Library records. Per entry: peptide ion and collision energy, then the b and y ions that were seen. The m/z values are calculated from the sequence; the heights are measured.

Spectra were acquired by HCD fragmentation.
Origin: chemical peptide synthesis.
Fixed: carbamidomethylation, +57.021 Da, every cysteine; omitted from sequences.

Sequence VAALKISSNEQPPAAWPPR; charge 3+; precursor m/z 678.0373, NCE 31
171.113: 21.0 "b2"
175.119: 13.0 "y1"
242.150: 13.0 "b3"
272.172: 5.0 "y2"
355.234: 5.0 "b4"
369.224: 28.0 "y3"
397.719: 16.0 "y7^2"
446.245: 100.0 "y8^2"
483.329: 3.0 "b5"
507.285: 5.0 "b10^2"
555.304: 12.0 "y4"
571.314: 3.0 "b11^2"
596.413: 8.0 "b6"
619.841: 2.0 "b12^2"
626.341: 11.0 "y5"
683.445: 3.0 "b7"
697.378: 9.0 "y6"
739.404: 2.0 "b15^2"
775.392: 2.0 "y14^2"
794.431: 47.0 "y7"
832.444: 2.0 "b16^2"
839.439: 2.0 "y15^2"
884.520: 4.0 "b9"
891.484: 72.0 "y8"
895.981: 2.0 "y16^2"
931.500: 4.0 "y17^2"
1013.563: 7.0 "b10"
1019.542: 4.0 "y9"
1141.621: 15.0 "b11"

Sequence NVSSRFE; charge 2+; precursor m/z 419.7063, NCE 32
148.060: 3.0 "y1"
214.119: 6.0 "b2"
295.129: 4.0 "y2"
451.230: 3.0 "y3"
538.262: 12.0 "y4"
625.294: 100.0 "y5"
724.362: 4.0 "y6"

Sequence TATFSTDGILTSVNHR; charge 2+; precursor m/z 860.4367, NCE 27
173.092: 17.0 "b2"
175.119: 13.0 "y1"
274.140: 25.0 "b3"
312.178: 11.0 "y2"
421.208: 8.0 "b4"
426.221: 27.0 "y3"
508.240: 4.0 "b5"
525.289: 6.0 "y4"
606.820: 5.0 "y11^2"
612.321: 42.0 "y5"
650.336: 17.0 "y12^2"
713.369: 61.0 "y6"
723.870: 25.0 "y13^2"
774.394: 36.0 "y14^2"
781.336: 7.0 "b8"
826.453: 100.0 "y7"
894.420: 8.0 "b9"
939.537: 16.0 "y8"
996.559: 65.0 "y9"
1111.585: 49.0 "y10"
1212.633: 38.0 "y11"
1299.665: 60.0 "y12"
1446.734: 19.0 "y13"

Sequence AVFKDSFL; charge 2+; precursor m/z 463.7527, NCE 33
132.102: 69.0 "y1"
171.113: 55.0 "b2"
279.170: 16.0 "y2"
318.181: 6.0 "b3"
446.276: 2.0 "b4"
481.229: 2.0 "y4"
561.303: 9.0 "b5"
609.324: 36.0 "y5"
648.335: 25.0 "b6"
756.393: 100.0 "y6"
795.404: 11.0 "b7"
855.461: 3.0 "y7"

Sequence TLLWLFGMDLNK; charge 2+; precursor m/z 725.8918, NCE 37
147.113: 5.0 "y1"
215.139: 100.0 "b2"
261.156: 30.0 "y2"
328.223: 24.0 "b3"
374.240: 18.0 "y3"
489.267: 17.0 "y4"
514.302: 11.0 "b4"
620.307: 8.0 "y5"
627.386: 4.0 "b5"
677.329: 35.0 "y6"
824.397: 45.0 "y7"
937.481: 32.0 "y8"
1123.560: 15.0 "y9"
1236.645: 5.0 "y10"

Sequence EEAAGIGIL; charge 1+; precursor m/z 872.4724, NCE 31
245.186: 19.2 "y2"
259.092: 57.6 "b2"
330.130: 80.8 "b3"
458.188: 100.0 "b5"
571.272: 39.4 "b6"
628.294: 73.7 "b7"
741.378: 21.2 "b8"

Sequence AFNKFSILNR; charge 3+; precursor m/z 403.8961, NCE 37
175.119: 57.0 "y1"
201.627: 1.0 "y3^2"
219.113: 13.0 "b2"
289.162: 43.0 "y2"
333.156: 5.0 "b3"
402.246: 100.0 "y3"
439.266: 2.0 "y7^2"
461.251: 3.0 "b4"
496.288: 1.0 "y8^2"
515.330: 27.0 "y4"
602.362: 91.0 "y5"
608.319: 6.0 "b5"
695.351: 7.0 "b6"
749.430: 83.0 "y6"
877.525: 9.0 "y7"

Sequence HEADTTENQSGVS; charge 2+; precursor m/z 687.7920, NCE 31
205.118: 30.0 "y2"
267.109: 28.0 "b2"
338.146: 10.0 "b3"
349.172: 12.0 "y4"
449.680: 24.0 "b8^2"
453.173: 17.0 "b4"
513.710: 52.0 "b9^2"
554.221: 20.0 "b5"
557.226: 33.0 "b10^2"
655.268: 27.0 "b6"
784.311: 83.0 "b7"
898.354: 44.0 "b8"
1026.412: 44.0 "b9"
1113.444: 29.0 "b10"
1170.466: 100.0 "b11"

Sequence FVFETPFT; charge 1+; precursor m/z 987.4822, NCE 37
247.144: 100.0 "b2"
267.134: 35.0 "y2"
364.187: 37.0 "y3"
394.213: 17.0 "b3"
465.234: 8.0 "y4"
523.255: 4.0 "b4"

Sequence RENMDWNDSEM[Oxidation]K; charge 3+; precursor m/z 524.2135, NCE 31
147.113: 6.0 "y1"
286.151: 3.0 "b2"
294.148: 13.0 "y2"
370.150: 1.0 "y6^2"
400.194: 35.0 "b3"
416.674: 2.0 "b6^2"
423.191: 3.0 "y3"
463.190: 1.0 "y7^2"
510.223: 17.0 "y4"
531.234: 26.0 "b4"
625.250: 24.0 "y5"
646.261: 100.0 "b5"
739.293: 20.0 "y6"
832.341: 12.0 "b6"
925.372: 5.0 "y7"
946.384: 1.0 "b7"

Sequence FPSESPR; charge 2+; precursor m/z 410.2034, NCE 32
175.119: 3.0 "y1"
245.128: 5.0 "b2"
272.172: 5.0 "y2"
336.669: 73.0 "y6^2"
359.204: 16.0 "y3"
488.246: 19.0 "y4"
575.278: 100.0 "y5"
672.331: 33.0 "y6"

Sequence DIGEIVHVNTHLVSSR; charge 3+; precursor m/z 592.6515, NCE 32
175.119: 3.0 "y1"
229.118: 26.0 "b2"
262.151: 2.0 "y2"
286.140: 12.0 "b3"
349.183: 12.0 "y3"
349.701: 5.0 "y6^2"
400.225: 2.0 "y7^2"
415.182: 14.0 "b4"
448.251: 20.0 "y4"
457.246: 4.0 "y8^2"
506.780: 10.0 "y9^2"
528.266: 3.0 "b5"
561.336: 20.0 "y5"
575.310: 65.0 "y10^2"
608.309: 2.0 "b11^2"
624.844: 34.0 "y11^2"
627.335: 1.0 "b6"
681.386: 23.0 "y12^2"
698.394: 9.0 "y6"
745.907: 8.0 "y13^2"
764.394: 1.0 "b7"
774.418: 100.0 "y14^2"
799.442: 8.0 "y7"
913.485: 36.0 "y8"
1012.553: 24.0 "y9"
1078.553: 2.0 "b10"
1149.612: 15.0 "y10"
1248.681: 2.0 "y11"

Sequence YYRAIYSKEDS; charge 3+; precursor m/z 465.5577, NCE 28
106.050: 13.0 "y1"
221.077: 5.0 "y2"
242.121: 4.0 "b3^2"
277.640: 15.0 "b4^2"
283.127: 2.0 "y5^2"
327.134: 3.0 "b2"
334.182: 9.0 "b5^2"
350.119: 4.0 "y3"
364.659: 18.0 "y6^2"
478.214: 19.0 "y4"
483.235: 9.0 "b3"
534.770: 34.0 "y9^2"
554.272: 31.0 "b4"
565.246: 58.0 "y5"
587.798: 3.0 "b9^2"
616.301: 100.0 "y10^2"
645.312: 10.0 "b10^2"
667.356: 45.0 "b5"
728.310: 42.0 "y6"
830.420: 3.0 "b6"
841.394: 1.0 "y7"
917.452: 1.0 "b7"